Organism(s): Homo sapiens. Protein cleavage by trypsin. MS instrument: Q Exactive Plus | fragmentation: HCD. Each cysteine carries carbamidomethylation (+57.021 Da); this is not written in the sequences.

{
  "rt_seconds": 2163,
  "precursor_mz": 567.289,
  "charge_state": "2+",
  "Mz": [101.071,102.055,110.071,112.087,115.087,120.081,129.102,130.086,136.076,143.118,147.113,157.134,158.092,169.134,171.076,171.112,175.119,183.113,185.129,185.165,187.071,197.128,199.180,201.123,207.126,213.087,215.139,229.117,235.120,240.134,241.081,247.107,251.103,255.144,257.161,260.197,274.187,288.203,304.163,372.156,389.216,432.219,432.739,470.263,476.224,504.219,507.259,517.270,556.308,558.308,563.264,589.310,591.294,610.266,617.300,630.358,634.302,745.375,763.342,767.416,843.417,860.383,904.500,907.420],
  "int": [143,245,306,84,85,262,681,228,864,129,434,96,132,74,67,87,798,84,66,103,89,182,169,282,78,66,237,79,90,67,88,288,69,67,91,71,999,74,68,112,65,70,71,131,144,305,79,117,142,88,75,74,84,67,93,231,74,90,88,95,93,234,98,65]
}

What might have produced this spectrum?
[Gln->pyro-Glu]-QASPHLQDVR (99%)

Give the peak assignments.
{"y1": 175.119, "y2": 274.187, "y3": 389.216, "y4": 517.270, "y5": 630.358, "y6": 767.416, "y7 2+": 432.739, "b5": 504.219, "b6": 617.300, "b7": 745.375, "b8": 860.383, "y1-NH3": 158.092, "y2-NH3": 257.161, "a5": 476.224, "a6": 589.310, "imm. Q": 101.071, "imm. H": 110.071, "imm. R-NH3": 112.087}

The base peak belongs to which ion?
Ion: y2. m/z: 274.187. Corresponds to the last 2 residues (VR), charge 1+.